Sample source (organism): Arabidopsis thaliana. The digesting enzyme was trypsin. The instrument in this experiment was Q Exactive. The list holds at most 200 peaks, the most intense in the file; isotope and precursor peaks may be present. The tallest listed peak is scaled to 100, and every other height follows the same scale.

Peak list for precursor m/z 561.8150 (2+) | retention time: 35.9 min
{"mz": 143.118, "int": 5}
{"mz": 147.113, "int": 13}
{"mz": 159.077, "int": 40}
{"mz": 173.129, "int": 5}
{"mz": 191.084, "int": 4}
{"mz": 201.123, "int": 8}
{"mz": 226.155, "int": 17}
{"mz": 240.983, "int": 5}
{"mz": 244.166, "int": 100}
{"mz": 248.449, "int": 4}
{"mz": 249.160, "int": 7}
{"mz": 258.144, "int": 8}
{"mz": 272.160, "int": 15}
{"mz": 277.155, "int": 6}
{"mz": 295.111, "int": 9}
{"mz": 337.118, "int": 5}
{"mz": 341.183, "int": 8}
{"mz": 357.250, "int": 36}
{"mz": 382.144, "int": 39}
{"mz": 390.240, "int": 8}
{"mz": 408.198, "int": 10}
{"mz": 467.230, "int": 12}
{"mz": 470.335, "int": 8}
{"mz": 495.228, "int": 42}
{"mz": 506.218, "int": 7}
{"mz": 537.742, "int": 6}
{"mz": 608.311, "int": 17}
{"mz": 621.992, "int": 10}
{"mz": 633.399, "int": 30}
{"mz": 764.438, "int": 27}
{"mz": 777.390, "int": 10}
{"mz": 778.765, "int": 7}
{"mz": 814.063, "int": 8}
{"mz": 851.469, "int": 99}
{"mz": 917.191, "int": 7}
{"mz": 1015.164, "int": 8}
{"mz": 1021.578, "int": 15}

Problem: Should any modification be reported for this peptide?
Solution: The answer is no.

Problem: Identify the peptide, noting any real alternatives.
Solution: TGLSMYILPK
Estimated confidence: secure, 99%

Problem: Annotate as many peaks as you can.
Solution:
y1: 147.113
y2: 244.166
y3: 357.250
y4: 470.335
y5: 633.399
y6: 764.438
y7: 851.469
y9: 1021.578
b2: 159.077
b3: 272.160
y2-H2O: 226.155
b4-H2O: 341.183
internal LS-CO: 173.129
internal LS: 201.123
internal YI-CO: 249.160
internal GLS: 258.144
internal YI: 277.155
internal MY: 295.111
internal SMY: 382.144
internal YIL: 390.240
internal MYI: 408.198
internal LSMY: 495.228

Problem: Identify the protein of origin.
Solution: Transducin/WD40 repeat-like superfamily protein (TWD40-1, F4J0P2), residues 576 to 585; the same sequence is also encoded elsewhere (other genes: 5).